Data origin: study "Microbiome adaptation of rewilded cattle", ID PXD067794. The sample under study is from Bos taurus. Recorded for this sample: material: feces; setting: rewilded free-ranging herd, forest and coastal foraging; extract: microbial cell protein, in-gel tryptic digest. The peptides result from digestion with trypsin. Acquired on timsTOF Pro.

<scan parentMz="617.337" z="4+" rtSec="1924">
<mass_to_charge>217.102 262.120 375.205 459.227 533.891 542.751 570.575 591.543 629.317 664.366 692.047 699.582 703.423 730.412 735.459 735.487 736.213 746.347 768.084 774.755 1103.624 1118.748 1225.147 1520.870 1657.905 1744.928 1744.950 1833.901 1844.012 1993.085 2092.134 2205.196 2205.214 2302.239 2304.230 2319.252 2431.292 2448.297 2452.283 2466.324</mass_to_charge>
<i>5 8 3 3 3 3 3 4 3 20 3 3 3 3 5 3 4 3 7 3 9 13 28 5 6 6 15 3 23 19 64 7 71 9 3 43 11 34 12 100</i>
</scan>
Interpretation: FNLTFVSHDGDDKKKPVIIHR [99%]
Calculated mass: 2465.3179 Da
Backbone bonds with an ion: 10 of 20
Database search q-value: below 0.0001
Protein's organism: Bos taurus
Neutral mass: 2465.319 Da
Annotation:
- b2, 262.120
- b3, 375.205
- b4-NH3, 459.227
- y17^3+, 664.366
- y12^2+, 703.423
- y9, 1118.748
- y13, 1520.870
- y14, 1657.905
- y15, 1744.950
- y16, 1844.012
- y18, 2092.134
- y19, 2205.214
- y20-NH3, 2302.239
- y20, 2319.252
- precursor, 2466.324